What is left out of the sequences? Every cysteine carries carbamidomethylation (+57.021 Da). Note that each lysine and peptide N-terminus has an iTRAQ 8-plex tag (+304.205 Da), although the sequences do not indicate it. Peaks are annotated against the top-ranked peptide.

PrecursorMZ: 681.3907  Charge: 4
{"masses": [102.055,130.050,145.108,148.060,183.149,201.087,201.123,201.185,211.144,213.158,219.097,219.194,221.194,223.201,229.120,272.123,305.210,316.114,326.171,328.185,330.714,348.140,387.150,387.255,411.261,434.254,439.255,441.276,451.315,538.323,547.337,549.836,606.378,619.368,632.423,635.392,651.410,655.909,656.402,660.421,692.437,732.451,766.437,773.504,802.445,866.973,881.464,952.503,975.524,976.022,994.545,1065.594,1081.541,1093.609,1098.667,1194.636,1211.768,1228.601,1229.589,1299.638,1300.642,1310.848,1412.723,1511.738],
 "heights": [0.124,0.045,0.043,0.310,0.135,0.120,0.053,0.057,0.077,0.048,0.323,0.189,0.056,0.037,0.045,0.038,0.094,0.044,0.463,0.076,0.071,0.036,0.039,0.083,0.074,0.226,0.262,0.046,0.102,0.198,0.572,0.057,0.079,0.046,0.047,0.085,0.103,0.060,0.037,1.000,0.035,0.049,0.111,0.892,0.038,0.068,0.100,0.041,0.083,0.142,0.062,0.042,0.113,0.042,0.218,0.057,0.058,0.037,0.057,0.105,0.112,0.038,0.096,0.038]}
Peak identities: y1 +E = 148.060, y2 +A = 219.097, y3 +E = 348.140, y8 = 1228.601, y9 +A = 1299.638, y10 +I = 1412.723, y15 2+ = 975.524, b1 +E = 434.254, b2 +I = 547.337, b3 +L = 660.421, b4 +L = 773.504, b7 +PID = 1098.667, b8 +I = 1211.768, y1-H2O = 130.050, y2-H2O = 201.087, a3 = 632.423, internal LP-CO = 183.149, internal ID-CO = 201.123, internal LP = 211.144, internal IV = 213.158, internal ID = 229.120, internal AEA = 272.123, internal DAE = 316.114, internal PID = 326.171, internal DIV = 328.185, internal DAEA = 387.150, internal LPID = 439.255, internal PIDIV = 538.323, internal ADK = 619.368, internal PIDIVI = 651.410, internal IADK = 732.451, internal ADKF = 766.437, Imm-E = 102.055, intact tag = 305.210, y15 2+ iso1 = 976.022, y9 iso1 = 1300.642
ID: EILLPIDIVIADKFDAEAE
Probability correct: 0.99
Not ruled out: -
Calculated mass: 2721.5302 Da
Species: Phaeodactylum tricornutum
Neutral mass: 2721.534 Da
Peptide ends: one end was not made by the enzyme

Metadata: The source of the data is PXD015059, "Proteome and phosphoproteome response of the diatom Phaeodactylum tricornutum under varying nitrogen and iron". The sample is from Phaeodactylum tricornutum. Experimental condition: material: cells. The proteins underwent trypsin digestion. Instrument of acquisition: LTQ Orbitrap Velos.